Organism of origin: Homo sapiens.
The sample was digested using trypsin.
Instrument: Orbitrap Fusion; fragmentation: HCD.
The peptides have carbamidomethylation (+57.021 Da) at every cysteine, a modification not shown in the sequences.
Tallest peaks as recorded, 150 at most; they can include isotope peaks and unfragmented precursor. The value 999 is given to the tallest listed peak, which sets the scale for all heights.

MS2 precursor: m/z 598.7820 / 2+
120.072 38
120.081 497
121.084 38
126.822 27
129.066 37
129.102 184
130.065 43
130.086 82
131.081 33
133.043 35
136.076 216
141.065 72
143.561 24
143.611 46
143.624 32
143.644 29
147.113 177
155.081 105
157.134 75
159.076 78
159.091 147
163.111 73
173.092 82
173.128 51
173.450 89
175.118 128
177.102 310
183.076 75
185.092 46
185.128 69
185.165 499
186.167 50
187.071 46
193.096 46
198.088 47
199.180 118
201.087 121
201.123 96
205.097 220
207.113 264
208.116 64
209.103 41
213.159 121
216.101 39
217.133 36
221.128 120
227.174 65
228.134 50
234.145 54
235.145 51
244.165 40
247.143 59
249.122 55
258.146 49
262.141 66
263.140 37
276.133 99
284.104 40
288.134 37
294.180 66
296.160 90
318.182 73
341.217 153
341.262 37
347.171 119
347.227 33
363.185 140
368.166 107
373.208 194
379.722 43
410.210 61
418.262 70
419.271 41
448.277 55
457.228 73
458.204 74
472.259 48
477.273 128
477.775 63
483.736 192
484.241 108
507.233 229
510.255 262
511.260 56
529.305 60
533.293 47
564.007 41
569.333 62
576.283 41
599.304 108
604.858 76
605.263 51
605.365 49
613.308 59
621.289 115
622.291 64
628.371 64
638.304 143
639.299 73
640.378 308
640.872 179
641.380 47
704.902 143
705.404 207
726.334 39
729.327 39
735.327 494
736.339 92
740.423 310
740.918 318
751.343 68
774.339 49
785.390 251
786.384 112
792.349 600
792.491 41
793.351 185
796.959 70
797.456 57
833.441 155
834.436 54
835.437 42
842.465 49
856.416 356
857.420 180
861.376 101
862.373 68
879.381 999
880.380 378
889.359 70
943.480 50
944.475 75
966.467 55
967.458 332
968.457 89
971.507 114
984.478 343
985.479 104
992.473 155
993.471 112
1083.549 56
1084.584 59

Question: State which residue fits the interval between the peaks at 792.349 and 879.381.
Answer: The residue mass of serine (S) is 87.032, which matches the gap of 87.032.

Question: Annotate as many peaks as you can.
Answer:
120.081: imm. F
121.084: imm. F isotope
175.118: y1
177.102: a2
205.097: b2
258.146: int(LSG)
318.182: b3
363.185: y3
368.166: y7²⁺
507.233: y5
735.327: y7
774.339: y8-H2O
792.349: y8
793.351: y8 isotope
861.376: y9-H2O
862.373: y9-H2O isotope
879.381: y9
880.380: y9 isotope
992.473: y10
993.471: y10 isotope

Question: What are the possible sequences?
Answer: GFLSGPMGSGMR
P(correct): 0.99
Likely co-fragmented peptide: LVQAFQFTDK, 2+, precursor 598.82. Ions: y1 147.113, b2 213.159, y2 262.141, b3 341.217, y4 510.255, y7 856.416, y8 984.478, y9 1083.549